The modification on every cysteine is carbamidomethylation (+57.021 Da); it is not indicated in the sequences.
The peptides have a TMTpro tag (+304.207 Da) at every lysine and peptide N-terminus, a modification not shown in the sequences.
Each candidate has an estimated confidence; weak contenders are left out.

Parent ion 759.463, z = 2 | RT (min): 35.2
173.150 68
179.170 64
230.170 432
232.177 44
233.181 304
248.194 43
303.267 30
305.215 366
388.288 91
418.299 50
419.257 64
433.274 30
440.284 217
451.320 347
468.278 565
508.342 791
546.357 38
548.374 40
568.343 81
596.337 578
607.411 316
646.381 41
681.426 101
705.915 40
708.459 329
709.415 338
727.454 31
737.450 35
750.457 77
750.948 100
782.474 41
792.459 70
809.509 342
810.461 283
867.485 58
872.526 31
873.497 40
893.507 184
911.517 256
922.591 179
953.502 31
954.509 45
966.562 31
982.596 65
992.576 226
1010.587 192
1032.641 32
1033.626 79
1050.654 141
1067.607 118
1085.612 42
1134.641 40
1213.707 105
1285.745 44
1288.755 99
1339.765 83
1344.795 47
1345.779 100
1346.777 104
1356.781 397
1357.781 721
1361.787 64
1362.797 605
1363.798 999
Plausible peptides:
1) YQLTTVGK 99%
Chemical formula: C57[13C]14H118N12[15N]4O19
Calculated mass: 1516.9110 Da
Backbone bonds with an ion: 7 of 7
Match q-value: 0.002
Residues the ladder does not order: none
Fragment annotation:
* 451.32 = y1
* 508.34 = y2
* 607.41 = y3
* 708.46 = y4
* 809.51 = y5
* 922.59 = y6
* 1050.65 = y7
* 468.28 = b1
* 596.34 = b2
* 709.42 = b3
* 911.52 = b5
* 1010.59 = b6
* 1067.61 = b7
* 1032.64 = y7-H2O
* 1033.63 = y7-NH3
* 792.46 = b4-H2O
* 893.51 = b5-H2O
* 992.58 = b6-H2O
* 440.28 = a1
* 568.34 = a2
* 681.43 = a3
* 982.60 = a6
* 750.46 = parent-H2O^2
* 750.95 = parent-NH3^2
* 305.22 = cleaved tag

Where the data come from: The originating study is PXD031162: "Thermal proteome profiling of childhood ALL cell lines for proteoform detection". The specimen is from Homo sapiens. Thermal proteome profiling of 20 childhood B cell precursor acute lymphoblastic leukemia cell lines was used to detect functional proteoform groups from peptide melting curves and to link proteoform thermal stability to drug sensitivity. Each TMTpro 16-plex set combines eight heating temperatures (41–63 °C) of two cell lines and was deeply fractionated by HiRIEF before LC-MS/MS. Experimental condition: material: cells; health: childhood B cell precursor acute lymphoblastic leukemia; extract: soluble protein after heat treatment; fraction: 56. The proteins underwent trypsin digestion. The mass spectrometer used was Q Exactive HF, with HCD as the fragmentation method.